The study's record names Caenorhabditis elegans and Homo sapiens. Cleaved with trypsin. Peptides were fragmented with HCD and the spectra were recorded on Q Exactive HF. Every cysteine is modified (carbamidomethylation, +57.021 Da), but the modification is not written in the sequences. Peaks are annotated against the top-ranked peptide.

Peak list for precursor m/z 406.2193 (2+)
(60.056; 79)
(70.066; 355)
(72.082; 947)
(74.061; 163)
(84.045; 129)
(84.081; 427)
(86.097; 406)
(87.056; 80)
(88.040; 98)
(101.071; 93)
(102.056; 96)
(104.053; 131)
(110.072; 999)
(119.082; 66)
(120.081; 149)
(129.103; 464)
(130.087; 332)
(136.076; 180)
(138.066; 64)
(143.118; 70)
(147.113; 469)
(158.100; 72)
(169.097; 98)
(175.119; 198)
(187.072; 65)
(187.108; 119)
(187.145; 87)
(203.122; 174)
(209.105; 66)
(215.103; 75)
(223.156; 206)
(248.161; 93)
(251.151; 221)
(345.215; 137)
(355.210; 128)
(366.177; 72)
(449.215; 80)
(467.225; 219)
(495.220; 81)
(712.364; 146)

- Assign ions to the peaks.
  imm(P) 70.066, imm(T) 74.061, imm(K-NH3) 84.081, imm(L/I) 86.097, imm(D) 88.040, imm(H) 110.072, y1-H2O+ 129.103, y1-NH3+ 130.087, y1+ 147.113, a2+ 223.156, y2+ 248.161, b2+ 251.151, y3+ 345.215, b3+ 366.177, b4-H2O+ 449.215, b4+ 467.225

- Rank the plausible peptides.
  HLDTPTK
ID confidence: firm, 99%

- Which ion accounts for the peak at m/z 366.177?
  m/z 366.177 is identified as b3+, representing the first 3 residues (HLD), charge 1+.